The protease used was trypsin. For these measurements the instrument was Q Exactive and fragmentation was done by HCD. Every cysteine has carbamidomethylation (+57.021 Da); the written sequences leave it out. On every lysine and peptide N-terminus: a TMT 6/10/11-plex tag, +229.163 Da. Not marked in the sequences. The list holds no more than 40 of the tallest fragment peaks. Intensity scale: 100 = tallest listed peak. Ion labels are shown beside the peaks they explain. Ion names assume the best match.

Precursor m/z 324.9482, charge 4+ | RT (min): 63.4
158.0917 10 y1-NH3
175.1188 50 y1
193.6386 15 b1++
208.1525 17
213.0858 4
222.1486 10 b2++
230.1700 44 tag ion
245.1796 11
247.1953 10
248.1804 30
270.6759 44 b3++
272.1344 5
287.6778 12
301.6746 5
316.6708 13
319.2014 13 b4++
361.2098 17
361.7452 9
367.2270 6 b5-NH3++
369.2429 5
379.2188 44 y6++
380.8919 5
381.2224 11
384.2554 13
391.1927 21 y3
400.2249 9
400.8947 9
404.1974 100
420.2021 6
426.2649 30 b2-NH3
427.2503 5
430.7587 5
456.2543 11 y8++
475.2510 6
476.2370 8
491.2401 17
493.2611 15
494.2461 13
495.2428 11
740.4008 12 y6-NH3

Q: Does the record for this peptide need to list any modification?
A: No.

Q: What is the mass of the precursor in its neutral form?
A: From (m/z − 1.00728) × 4 we get 1295.764 Da.

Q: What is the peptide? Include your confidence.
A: RGPPLRSER
Reliability: 0.99
Other candidates: none found

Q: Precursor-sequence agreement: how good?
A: Using the theoretical m/z of 324.9479, one obtains an error of +0.9 ppm.

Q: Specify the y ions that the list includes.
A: y1, y3, y6 and y8.

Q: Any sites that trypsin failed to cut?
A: Yes, 2; the enzyme did not cut after R1 and R6.

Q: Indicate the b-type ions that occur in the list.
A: b1, b2, b3 and b4.